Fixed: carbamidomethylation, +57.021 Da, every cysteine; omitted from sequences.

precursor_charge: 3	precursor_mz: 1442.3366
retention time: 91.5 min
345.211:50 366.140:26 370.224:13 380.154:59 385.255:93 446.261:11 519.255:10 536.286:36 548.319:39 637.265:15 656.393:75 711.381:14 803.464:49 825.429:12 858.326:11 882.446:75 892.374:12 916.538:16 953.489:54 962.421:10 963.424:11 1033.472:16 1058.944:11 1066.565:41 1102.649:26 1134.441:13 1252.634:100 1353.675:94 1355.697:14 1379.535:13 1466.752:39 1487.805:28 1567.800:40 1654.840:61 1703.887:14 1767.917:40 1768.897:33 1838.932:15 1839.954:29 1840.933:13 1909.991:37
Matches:
* KYPFPPACTSEDFENMEADSVAALSTLTGELAGNYYPLR 90%
PTMs: only the fixed ones
Elemental formula: C192H286N46O64S2
Calculated mass: 4323.9980 Da
Mass error: -2.3 ppm
Matched intensity: 59%
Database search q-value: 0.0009
Taxon: Dreissena polymorpha
Order not fixed by the main ion series: K1-F4, P5-N15, M16-V21, G29-E30, P37-R39
Peak labels: 385.255 y3+ | 548.319 y4+ | 711.381 y5+ | 825.429 y6+ | 882.446 y7+ | 953.489 y8+ | 1066.565 y9+ | 1252.634 y11+ | 1353.675 y12+ | 1466.752 y13+ | 1567.800 y14+ | 1654.840 y15+ | 1767.917 y16+ | 1838.932 y17+ | 1909.991 y18+ | 536.286 b4+ | 892.374 b15++ | 519.255 b4-NH3+

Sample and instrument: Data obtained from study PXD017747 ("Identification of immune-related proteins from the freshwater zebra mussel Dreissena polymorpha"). The sample under study is from Dreissena polymorpha. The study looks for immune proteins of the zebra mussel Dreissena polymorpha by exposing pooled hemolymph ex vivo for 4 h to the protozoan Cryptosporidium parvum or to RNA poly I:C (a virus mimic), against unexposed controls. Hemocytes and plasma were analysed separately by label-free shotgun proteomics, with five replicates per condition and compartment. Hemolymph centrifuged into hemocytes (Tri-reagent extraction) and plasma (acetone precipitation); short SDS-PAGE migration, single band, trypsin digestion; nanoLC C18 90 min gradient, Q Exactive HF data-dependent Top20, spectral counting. Peptides were generated by digestion with trypsin. Mass spectrometer: Q Exactive HF.